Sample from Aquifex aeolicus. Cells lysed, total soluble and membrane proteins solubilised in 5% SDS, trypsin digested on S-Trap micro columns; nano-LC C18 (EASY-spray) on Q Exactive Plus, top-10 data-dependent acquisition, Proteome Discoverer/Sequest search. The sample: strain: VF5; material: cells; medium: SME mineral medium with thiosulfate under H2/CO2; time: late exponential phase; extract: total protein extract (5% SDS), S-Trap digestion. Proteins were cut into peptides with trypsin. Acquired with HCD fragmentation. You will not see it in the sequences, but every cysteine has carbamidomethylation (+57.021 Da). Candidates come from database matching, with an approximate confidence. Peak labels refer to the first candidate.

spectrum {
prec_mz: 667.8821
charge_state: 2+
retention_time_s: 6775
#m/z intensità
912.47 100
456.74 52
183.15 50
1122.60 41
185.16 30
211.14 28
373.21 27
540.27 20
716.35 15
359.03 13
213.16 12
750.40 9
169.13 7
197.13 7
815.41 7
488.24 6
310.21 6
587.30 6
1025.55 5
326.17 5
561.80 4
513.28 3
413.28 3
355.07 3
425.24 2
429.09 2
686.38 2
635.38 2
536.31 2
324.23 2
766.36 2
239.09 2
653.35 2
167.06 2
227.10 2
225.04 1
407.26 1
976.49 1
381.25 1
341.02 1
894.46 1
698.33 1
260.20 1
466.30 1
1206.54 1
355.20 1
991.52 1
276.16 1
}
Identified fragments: 276.16 = y2 +EK, 373.21 = y3 +P, 488.24 = y4 +D, 587.30 = y5 +V, 716.35 = y6 +E, 815.41 = y7 +V, 912.47 = y8 +P, 456.74 = y8^2, 1025.55 = y9 +L, 513.28 = y9^2, 1122.60 = y10 +P, 561.80 = y10^2, 213.16 = b2 +VI, 310.21 = b3 +P, 355.20 = y3-H2O, 698.33 = y6-H2O, 894.46 = y8-H2O, 185.16 = a2, 169.13 = int. PV-CO, 183.15 = int. IP-CO, 197.13 = int. PV, 211.14 = int. IP, 227.10 = int. PE, 324.23 = int. IPL, 326.17 = int. PVE, 407.26 = int. PLPV, 425.24 = int. PVEV, 536.31 = int. PLPVE, 540.27 = int. PVEVD, 635.38 = int. PLPVEV
What it could be:
- VIPLPVEVDPEK, 99%
Mods: none
Elemental formula: C62H103N13O19
Calculated mass: 1333.7493 Da
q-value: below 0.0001
Neutral mass: 1333.750 Da